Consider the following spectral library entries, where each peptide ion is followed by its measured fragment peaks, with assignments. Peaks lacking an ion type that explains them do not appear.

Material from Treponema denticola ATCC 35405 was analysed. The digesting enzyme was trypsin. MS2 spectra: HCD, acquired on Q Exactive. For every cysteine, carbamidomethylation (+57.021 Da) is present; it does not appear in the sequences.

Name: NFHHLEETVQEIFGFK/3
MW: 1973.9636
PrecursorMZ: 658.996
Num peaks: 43
120.081 100 immonium F
129.102 44 y(1)-H2O
130.086 27 y(1)-NH3
147.113 51 y(1)
173.128 19 TV-CO internal
201.124 10 TV internal
205.097 10 FG internal
215.139 15 LE-CO internal
223.156 9 HL-CO internal
228.135 12 VQ internal
234.124 35 a(2)
240.098 12 QE-H2O internal
243.133 12 LE internal
251.151 19 HL internal
258.109 28 QE internal
275.125 22 HH internal
294.181 29 y(2)
351.203 64 y(3)
353.180 9 QEI-H2O internal
371.192 15 QEI internal
381.169 24 b(3)-H2O
389.685 19 b(6)^2
399.177 34 b(3)
425.728 10 y(7)-H2O^2
454.207 19 b(7)^2
495.726 30 b(8)-H2O^2
498.272 82 y(4)
504.732 13 b(8)^2
508.243 21 a(4)
509.238 13 HLEE internal
519.208 9 b(4)-NH3
536.236 47 b(4)
545.262 9 b(9)-H2O^2
611.356 30 y(5)
621.327 10 a(5)
649.322 26 b(5)
740.397 31 y(6)
778.364 24 b(6)
850.453 10 y(7)-H2O
851.432 38 y(7)-NH3
868.459 29 y(7)
907.406 16 b(7)
990.443 24 b(8)-H2O
Chance of being right: 99%

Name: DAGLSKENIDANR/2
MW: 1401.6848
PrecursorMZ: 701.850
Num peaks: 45
143.118 13 GL-CO internal
158.093 5 y(1)-NH3
159.077 25 a(2)
171.113 7 GL internal
175.119 28 y(1)
187.071 46 b(2)
198.124 8 SK-H2O internal
201.123 5 LS internal
216.134 29 SK internal
226.082 4 b(3)-H2O
240.135 5 KE-H2O internal
244.093 100 b(3)
258.145 8 KE internal
272.136 7 y(2)-NH3
289.162 5 y(2)
327.167 5 SKE-H2O internal
329.183 14 a(4)
339.166 4 b(4)-H2O
343.170 6 y(3)-NH3
345.177 5 SKE internal
357.177 11 b(4)
360.199 68 y(3)
444.209 5 b(5)
458.195 4 y(4)-NH3
475.226 25 y(4)
480.250 14 y(8)^2
523.765 15 y(9)^2
580.307 4 y(10)^2
588.311 12 y(5)
600.304 4 y(11)-NH3^2
608.818 10 y(11)^2
644.336 7 y(12)^2
685.325 7 y(6)-NH3
692.844 4 p-H2O^2
693.340 4 p-NH3^2
813.387 10 y(7)-H2O
814.375 6 y(7)-NH3
831.396 68 y(7)
942.458 4 y(8)-NH3
959.490 34 y(8)
1028.515 7 y(9)-H2O
1029.501 9 y(9)-NH3
1046.523 72 y(9)
1159.607 4 y(10)
1216.631 4 y(11)
Chance of being right: 99%

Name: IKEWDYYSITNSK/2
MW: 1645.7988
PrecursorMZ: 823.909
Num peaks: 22
129.102 100 y(1)-H2O
130.086 10 y(1)-NH3
136.076 25 immonium Y
147.113 21 y(1)
159.092 8 immonium W
216.135 3 y(2)-H2O
234.145 9 y(2)
242.187 10 b(2)
348.189 8 y(3)
353.219 3 b(3)-H2O
371.230 12 b(3)
413.145 4 EWD-H2O internal
431.158 4 EWD internal
432.209 3 y(4)-NH3
449.236 17 y(4)
562.322 4 y(5)
649.353 11 y(6)
812.419 6 y(7)
975.475 6 y(8)
1090.509 4 y(9)
1276.577 6 y(10)
1405.622 6 y(11)
Chance of being right: 99%

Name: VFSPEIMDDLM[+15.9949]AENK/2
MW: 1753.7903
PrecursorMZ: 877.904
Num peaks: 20
120.081 100 immonium F
129.103 58 y(1)-H2O
130.086 21 y(1)-NH3
147.113 35 y(1)
219.149 73 a(2)
247.145 46 b(2)
261.157 28 y(2)
296.124 19 SPE-H2O internal
314.135 44 SPE internal
340.187 32 PEI internal
372.190 14 y(3)-H2O
390.200 25 y(3)
461.240 21 y(4)
544.277 13 y(5)-CH4SO
887.411 15 y(8)-CH4SO
951.408 14 y(8)
1018.452 26 y(9)-CH4SO
1082.452 25 y(9)
1131.539 17 y(10)-CH4SO
1195.536 13 y(10)
Chance of being right: 90%
Other possibilities: VFSPEIM[+15.9949]DDLMAENK (confidence 10%)

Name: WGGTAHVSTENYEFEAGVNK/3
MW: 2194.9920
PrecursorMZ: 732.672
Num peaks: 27
120.081 42 immonium F
129.102 49 y(1)-H2O
130.086 12 y(1)-NH3
136.076 97 immonium Y
147.113 21 y(1)
157.097 9 GV internal
159.092 100 immonium W
230.113 9 GTA internal
237.135 9 HV internal
244.129 19 y(2)-NH3
249.123 13 EF-CO internal
261.156 65 y(2)
265.118 9 YE-CO internal
277.118 17 EF internal
293.113 10 YE internal
360.225 10 y(3)
417.246 32 y(4)
488.283 44 y(5)
599.315 9 y(6)-H2O
610.277 17 b(6)
617.326 27 y(6)
709.342 14 b(7)
764.394 37 y(7)
893.438 17 y(8)
1026.464 9 b(10)
1123.483 10 b(11)-NH3
1140.507 15 b(11)
Chance of being right: 99%